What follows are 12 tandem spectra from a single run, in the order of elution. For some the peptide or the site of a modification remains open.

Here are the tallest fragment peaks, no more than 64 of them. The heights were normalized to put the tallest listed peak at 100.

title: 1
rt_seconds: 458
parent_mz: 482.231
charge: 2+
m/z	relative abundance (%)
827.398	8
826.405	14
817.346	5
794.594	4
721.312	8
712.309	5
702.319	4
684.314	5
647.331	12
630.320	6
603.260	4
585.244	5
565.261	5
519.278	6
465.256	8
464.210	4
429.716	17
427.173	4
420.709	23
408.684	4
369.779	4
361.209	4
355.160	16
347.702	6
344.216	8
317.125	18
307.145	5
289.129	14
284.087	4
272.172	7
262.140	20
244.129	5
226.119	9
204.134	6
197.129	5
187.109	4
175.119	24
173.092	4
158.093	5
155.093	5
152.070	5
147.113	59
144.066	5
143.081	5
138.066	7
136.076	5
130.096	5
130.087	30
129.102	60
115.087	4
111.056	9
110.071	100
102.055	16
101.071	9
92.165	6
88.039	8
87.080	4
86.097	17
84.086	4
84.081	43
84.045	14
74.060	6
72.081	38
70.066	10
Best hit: unknown

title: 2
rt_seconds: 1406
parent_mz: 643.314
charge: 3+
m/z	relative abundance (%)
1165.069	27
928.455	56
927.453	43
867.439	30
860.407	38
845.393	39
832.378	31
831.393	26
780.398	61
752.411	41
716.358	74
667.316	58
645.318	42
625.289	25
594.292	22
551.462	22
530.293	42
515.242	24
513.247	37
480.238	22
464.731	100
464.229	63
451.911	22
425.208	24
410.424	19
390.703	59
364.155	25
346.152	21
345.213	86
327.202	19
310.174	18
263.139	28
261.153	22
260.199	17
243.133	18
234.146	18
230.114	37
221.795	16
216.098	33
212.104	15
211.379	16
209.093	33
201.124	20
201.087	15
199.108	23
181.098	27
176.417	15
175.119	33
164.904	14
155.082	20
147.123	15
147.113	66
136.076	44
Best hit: GRDPSPGLSSQEAN(deam)GQPTK as its M+1 isotope [highly likely, 90%]
PTMs: deamidation on N14 | Formula: C78H127N25O32 | Calculated monoisotopic mass: 1925.9079 Da | Backbone bonds with an ion: 9 of 18 | Source protein: RELT-like protein 2 (Rell2, Q8BRJ3) | Order not shown by the fragments: G1-G7, S10-Q11, G15-Q16, P17-T18
Ions assigned:
y1: 147.11
y3-18: 327.20
y3: 345.21
b8(2+): 390.70
y5: 530.29
y6: 645.32
b7: 667.32
y7: 716.36
b8: 780.40
y8: 845.39
b9: 867.44

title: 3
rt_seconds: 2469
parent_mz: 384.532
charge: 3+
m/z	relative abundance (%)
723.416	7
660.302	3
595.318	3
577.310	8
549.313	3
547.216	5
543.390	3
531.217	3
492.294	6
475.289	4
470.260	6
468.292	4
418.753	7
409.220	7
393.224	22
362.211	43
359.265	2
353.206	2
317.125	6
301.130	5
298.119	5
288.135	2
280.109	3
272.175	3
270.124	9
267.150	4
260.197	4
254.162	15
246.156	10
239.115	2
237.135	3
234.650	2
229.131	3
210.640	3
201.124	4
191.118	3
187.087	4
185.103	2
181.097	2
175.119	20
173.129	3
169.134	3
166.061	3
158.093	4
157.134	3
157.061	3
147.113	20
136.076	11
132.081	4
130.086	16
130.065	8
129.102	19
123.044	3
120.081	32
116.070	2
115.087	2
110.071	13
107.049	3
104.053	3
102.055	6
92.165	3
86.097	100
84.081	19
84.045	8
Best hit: YH(ox)TEIVFAR [more likely than not, 70%]
Ions assigned:
imm E-18: 84.05
imm L/I: 86.10
imm E: 102.06
imm H: 110.07
imm F: 120.08
imm Y: 136.08
y1-17: 158.09
y1: 175.12
y2-17: 229.13
y2: 246.16
b2: 317.13
y3: 393.22
y4: 492.29
b4: 547.22
b5: 660.30

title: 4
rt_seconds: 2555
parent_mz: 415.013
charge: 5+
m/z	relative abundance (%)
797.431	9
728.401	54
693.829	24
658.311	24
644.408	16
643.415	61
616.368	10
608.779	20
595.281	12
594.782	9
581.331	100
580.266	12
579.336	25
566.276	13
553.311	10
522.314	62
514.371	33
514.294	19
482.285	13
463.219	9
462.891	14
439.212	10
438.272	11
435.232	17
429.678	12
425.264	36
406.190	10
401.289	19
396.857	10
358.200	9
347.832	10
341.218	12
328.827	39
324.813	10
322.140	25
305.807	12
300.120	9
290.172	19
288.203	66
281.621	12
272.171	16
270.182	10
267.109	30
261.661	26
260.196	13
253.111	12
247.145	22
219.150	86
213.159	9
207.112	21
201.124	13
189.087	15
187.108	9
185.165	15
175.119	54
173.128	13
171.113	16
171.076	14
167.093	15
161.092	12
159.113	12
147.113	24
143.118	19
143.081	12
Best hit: HEEH(cam)ERPPFVAYPHLR [about even, 55%]; or (cam)-HEEHERPPFVAYPHLR [less likely, 5%]
Too few site-determining ions to place the modification firmly.
Ions assigned (top candidate):
y1: 175.12
y4(2+): 261.66
b2: 267.11
y2: 288.20
b7(3+): 324.81
b9(3+): 406.19
y3: 425.26
b6-17(2+): 429.68
b10(3+): 439.21
b11(3+): 462.89
y4: 522.31
b14(3+): 595.28
b9(2+): 608.78
b10(2+): 658.31
b11(2+): 693.83

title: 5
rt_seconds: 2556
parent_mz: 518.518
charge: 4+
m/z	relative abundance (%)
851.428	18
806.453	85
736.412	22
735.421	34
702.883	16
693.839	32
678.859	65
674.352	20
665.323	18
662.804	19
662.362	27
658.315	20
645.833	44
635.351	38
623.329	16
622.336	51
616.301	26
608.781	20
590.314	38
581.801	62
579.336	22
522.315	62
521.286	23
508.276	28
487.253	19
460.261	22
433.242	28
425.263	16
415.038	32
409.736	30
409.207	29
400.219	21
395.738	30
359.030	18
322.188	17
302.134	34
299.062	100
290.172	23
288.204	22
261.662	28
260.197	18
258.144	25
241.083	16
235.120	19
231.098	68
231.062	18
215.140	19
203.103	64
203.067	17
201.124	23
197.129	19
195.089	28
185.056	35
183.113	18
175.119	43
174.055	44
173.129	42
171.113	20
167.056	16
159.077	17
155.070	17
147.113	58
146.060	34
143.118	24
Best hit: (cam)-HEEHERPPFVAYPHLR [less likely, 15%]; or H(cam)EEHERPPFVAYPHLR [less likely, 10%]; or HEEH(cam)ERPPFVAYPHLR [less likely, 10%]
Too few site-determining ions to place the modification firmly.
Ions assigned (top candidate):
y1: 175.12
b1: 195.09
y4(2+): 261.66
y2: 288.20
y3: 425.26
y4: 522.32
y10-17(2+): 590.31
b9(2+): 608.78
b10(2+): 658.32
b11(2+): 693.84

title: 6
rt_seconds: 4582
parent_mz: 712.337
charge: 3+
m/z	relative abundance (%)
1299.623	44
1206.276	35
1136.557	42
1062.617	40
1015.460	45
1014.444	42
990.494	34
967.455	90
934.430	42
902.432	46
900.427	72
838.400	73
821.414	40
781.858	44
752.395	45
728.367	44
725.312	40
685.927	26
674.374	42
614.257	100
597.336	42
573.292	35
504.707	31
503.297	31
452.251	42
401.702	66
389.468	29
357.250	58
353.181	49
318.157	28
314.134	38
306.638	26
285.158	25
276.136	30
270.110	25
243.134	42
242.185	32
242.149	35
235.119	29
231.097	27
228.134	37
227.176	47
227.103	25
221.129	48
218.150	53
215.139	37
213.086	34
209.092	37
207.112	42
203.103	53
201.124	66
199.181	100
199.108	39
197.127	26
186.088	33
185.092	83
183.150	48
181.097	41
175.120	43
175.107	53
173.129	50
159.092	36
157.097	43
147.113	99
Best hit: TTEQLIEAVNNGDFEAYAK with a sodium ion in place of a proton (+21.982 Da); the site is not settled [highly likely, 90%]
Source protein: Calcium/calmodulin-dependent protein kinase type II subunit beta (Camk2b, P28652)
Ions assigned:
y1: 147.11
a2: 175.11
b2-18: 185.09
y2-17: 201.12
b2: 203.10
y2: 218.15
int. AVN: 285.16
b3-18: 314.13
y4: 452.25
b5: 573.29
y13(2+): 725.31
y6: 728.37
y14(2+): 781.86
y15(2+): 838.40
y8: 900.43
y16(2+): 902.43
b9-17: 990.49
y9: 1014.44

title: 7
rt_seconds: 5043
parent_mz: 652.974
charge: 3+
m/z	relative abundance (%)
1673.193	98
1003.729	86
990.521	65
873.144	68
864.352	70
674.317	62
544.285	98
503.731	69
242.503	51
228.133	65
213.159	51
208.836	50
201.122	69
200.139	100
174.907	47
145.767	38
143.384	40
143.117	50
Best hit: NLGQGGFFASLC(cam)WQDQK as its M+1 isotope [about even, 50%]
Ions assigned:
a2: 200.14
b2: 228.13
b7: 674.32
y6: 864.35

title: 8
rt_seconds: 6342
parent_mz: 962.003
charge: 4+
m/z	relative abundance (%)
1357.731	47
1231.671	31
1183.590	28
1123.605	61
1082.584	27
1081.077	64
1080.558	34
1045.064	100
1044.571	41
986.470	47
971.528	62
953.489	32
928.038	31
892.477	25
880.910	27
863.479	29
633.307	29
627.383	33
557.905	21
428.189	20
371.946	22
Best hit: TLHSQGFSQPSLTTLSAFSAGGVLVGALC(cam)NSKPELLR as its M+1 isotope [about even, 40%]
Ions assigned:
y5: 627.38
y16(2+): 863.48
b9: 986.47
y20(2+): 1044.57
y20(2+) isotope: 1045.06
y22(2+): 1123.61
y12: 1357.73

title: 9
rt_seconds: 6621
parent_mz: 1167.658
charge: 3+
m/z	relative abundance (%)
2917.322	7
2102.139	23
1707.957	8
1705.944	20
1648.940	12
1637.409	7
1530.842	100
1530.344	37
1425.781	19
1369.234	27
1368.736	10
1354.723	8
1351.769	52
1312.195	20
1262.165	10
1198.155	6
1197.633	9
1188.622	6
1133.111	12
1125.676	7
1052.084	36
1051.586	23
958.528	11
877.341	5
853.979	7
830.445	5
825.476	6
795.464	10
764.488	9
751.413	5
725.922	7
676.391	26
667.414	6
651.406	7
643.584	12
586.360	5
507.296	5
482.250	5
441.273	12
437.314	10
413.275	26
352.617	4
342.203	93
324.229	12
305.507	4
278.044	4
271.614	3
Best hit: LLDVPILLTEQYPEGLGPTVPELGAQGIRPVSK as its M+1 isotope [more likely than not, 70%]; or LLDVPILLTEQ(deam)YPEGLGPTVPELGAQGIRPVSK [less likely, 20%]
Either deamidation, or the instrument picked a heavier isotope.
Source protein: Isochorismatase domain-containing protein 2A (Isoc2a, P85094)
Ions assigned (top candidate):
int. PIL: 324.23
b3: 342.20
a4: 413.28
int. PILL: 437.31
b4: 441.27
y5: 586.36
b6: 651.41
y13(2+): 676.39
y14(2+): 725.92
b7: 764.49
y21(2+): 1051.59
y21(2+) isotope: 1052.08
y11: 1125.68
y22(2+): 1133.11
y23-17(2+): 1188.62
y25(2+): 1312.20
y13: 1351.77
y26(2+): 1368.74
y26(2+) isotope: 1369.23
y29(2+): 1530.34
y29(2+) isotope: 1530.84
y31(2+): 1637.41
y16: 1648.94
y17: 1705.94
y21: 2102.14

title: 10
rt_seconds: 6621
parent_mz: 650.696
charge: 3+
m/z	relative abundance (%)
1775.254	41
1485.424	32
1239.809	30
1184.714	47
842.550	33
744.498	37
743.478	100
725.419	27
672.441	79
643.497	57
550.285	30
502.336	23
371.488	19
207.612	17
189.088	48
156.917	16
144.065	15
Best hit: DTPALHMPPFVAGLTLLR as its M+1 isotope [about even, 60%]
Ions assigned:
a2: 189.09
y4: 502.34
int. PALHM: 550.29
y6: 672.44
y7: 743.48
y8: 842.55

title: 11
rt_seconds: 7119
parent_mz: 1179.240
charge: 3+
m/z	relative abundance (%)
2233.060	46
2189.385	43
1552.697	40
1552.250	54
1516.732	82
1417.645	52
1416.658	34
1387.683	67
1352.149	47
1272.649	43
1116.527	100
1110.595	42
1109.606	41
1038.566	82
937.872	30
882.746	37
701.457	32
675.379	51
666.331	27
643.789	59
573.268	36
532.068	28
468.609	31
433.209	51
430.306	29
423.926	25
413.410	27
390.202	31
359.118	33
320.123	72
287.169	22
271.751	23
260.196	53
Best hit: GDFLASLEN(deam)DIKPAFGTNQEDYASYIMNGIIK [more likely than not, 70%]; or GDFLASLENDIKPAFGTN(deam)QEDYASYIMNGIIK [less likely, 10%]
Too few site-determining ions to place the modification firmly.
Ions assigned (top candidate):
y2: 260.20
b3: 320.12
y4: 430.31
b4: 433.21
b6-18: 573.27
y6: 675.38
y9: 1038.57
y10: 1109.61
y20(2+): 1116.53
y11: 1272.65
y24(2+): 1352.15
y12: 1387.68
y25(2+): 1416.66
y13: 1516.73
y28(2+): 1552.25

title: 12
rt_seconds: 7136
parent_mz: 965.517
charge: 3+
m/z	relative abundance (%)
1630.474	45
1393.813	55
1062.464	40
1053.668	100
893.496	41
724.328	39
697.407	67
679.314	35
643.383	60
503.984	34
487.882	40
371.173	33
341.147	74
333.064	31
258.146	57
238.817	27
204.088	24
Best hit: SVAFPC(cam)ISTGIYGFPNEPAAVIALGTIK as its M+1 isotope [about even, 60%]
Ions assigned:
b3: 258.15
int. PNE: 341.15
int. PC(cam)I: 371.17
y14(2+): 697.41
y11: 1053.67
y14: 1393.81

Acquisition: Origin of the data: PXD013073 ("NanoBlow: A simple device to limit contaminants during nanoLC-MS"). organism=Mus musculus. The study tests a simple gas-curtain device (NanoBlow) that keeps contaminant ions out of the mass spectrometer inlet during nanoLC-MS. A mouse brain tryptic digest was injected repeatedly at two peptide loads to follow contaminant build-up and peptide identifications over many injections. Sample details: material: brain tryptic digest; dose: 100 ng peptide injected. The proteins underwent trypsin digestion. Fragmentation: HCD; instrument: Q Exactive.